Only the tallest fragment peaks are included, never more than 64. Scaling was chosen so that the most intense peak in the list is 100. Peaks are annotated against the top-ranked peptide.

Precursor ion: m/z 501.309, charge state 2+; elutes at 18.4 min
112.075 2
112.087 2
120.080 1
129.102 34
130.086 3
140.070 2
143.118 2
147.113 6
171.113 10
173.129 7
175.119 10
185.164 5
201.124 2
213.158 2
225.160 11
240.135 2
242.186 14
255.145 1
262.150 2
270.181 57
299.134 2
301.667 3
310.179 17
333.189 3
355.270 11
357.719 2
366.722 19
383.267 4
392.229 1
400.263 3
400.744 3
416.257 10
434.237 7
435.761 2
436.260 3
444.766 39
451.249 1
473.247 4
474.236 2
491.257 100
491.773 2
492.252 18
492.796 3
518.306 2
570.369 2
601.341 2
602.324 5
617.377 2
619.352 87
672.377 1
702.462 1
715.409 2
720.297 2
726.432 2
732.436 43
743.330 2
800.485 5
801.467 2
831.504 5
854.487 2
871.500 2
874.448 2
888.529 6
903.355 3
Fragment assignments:
y1 +R	175.119
y2 +S	262.150
y3 +A	333.189
y4 +T	434.237
y5 +G	491.257
y6 +K	619.352
y6++	310.179
y7 +I	732.436
y7++	366.722
y8 +V	831.504
y8++	416.257
y9 +G	888.529
y9++	444.766
b2 +LG	171.113
b3 +V	270.181
b4 +I	383.267
y5-H2O	473.247
y6-H2O	601.341
y6-NH3	602.324
y6-NH3++	301.667
y7-NH3	715.409
y7-H2O++	357.719
y9-NH3	871.500
y9-H2O++	435.761
a2	143.118
a3	242.186
a4	355.270
prec-NH3++	492.796
int. VI-CO	185.164
int. VI	213.158
imm R-NH3	112.087
Top hit: LGVIKGTASR
ID confidence: almost certain
Modifications: none
Elemental formula: C43H80N14O13
Calculated mass: 1000.6029 Da
Precursor neutral mass: 1000.603 Da

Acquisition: Experimental condition: run type: standard. Fragment ions were generated by HCD. Sample: chemically synthesised peptides.